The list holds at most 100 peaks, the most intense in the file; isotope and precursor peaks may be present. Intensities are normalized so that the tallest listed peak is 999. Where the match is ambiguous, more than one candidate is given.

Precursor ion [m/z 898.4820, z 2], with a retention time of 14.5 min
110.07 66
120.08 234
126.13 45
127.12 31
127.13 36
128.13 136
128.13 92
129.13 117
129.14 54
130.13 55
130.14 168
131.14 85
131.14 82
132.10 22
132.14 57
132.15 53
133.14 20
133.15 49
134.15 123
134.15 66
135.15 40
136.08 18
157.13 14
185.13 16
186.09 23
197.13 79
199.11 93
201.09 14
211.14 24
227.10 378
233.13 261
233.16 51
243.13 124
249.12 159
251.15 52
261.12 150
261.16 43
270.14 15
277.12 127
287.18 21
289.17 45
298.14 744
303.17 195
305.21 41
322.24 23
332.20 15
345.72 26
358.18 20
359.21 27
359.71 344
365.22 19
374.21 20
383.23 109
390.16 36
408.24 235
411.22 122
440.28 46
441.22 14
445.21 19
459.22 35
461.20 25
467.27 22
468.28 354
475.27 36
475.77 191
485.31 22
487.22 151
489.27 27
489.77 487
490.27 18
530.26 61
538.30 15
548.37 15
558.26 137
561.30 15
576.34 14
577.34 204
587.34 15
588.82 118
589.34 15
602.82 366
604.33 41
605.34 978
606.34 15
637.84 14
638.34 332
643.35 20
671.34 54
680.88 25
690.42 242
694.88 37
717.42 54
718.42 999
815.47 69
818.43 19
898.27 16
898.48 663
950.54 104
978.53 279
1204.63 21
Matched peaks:
110.07: imm. H
120.08: imm. F
126.13: tag reporter
127.12: tag reporter
127.13: tag reporter
128.13: tag reporter
128.13: tag reporter
129.13: tag reporter
129.14: tag reporter
130.13: tag reporter
130.14: tag reporter
131.14: tag reporter
131.14: tag reporter
132.14: tag reporter
132.15: tag reporter
133.14: tag reporter
133.15: tag reporter
134.15: tag reporter
134.15: tag reporter
135.15: tag reporter
136.08: imm. Y
157.13: internal AI-CO
185.13: internal AI
199.11: internal PE-CO
201.09: internal EA
211.14: internal LP
227.10: internal PE
233.13: internal PY-CO
233.16: internal IF-CO
243.13: y2-H2O
249.12: internal FE-CO
251.15: internal HL
261.12: internal PY
261.16: internal IF
277.12: internal FE
298.14: internal PEA
305.21: intact tag
332.20: internal AIF
358.18: internal PYP
374.21: internal LPY
390.16: internal YPE
411.22: internal PEAI
440.28: a1
461.20: internal YPEA
468.28: b1
487.22: internal PYPE
538.30: b6++
558.26: internal PYPEA
577.34: a2
602.82: b7++
605.34: b2
606.34: b2 isotope
638.34: b8++
671.34: internal PYPEAI
690.42: a3
694.88: b9++
718.42: b3
815.47: b4
818.43: y7
898.48: parent++
950.54: a5
978.53: b5
1204.63: b7
Proposed peptides:
- (+304.21)-YHLPYPEAIFEI | very strong, 99%
Calculated monoisotopic mass: 1794.9517 Da | Mass error: -1.3 ppm | Bonds covered: 9 of 11 | Protein: NAD-dependent protein deacetylase sirtuin-2 (SIRT2, Q8IXJ6) | Location: 110-121 | Organism: Homo sapiens | Order not fixed by the main ion series: F10-I12

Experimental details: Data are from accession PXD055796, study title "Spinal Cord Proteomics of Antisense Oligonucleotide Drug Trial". Material from Homo sapiens was analysed. The sample: run type: fraction series; material: spinal cord tissue; extract: high-pH reversed-phase peptide fraction; fraction: 86. The sample was digested using trypsin. The mass spectrometer used was Orbitrap Astral, with HCD as the fragmentation method.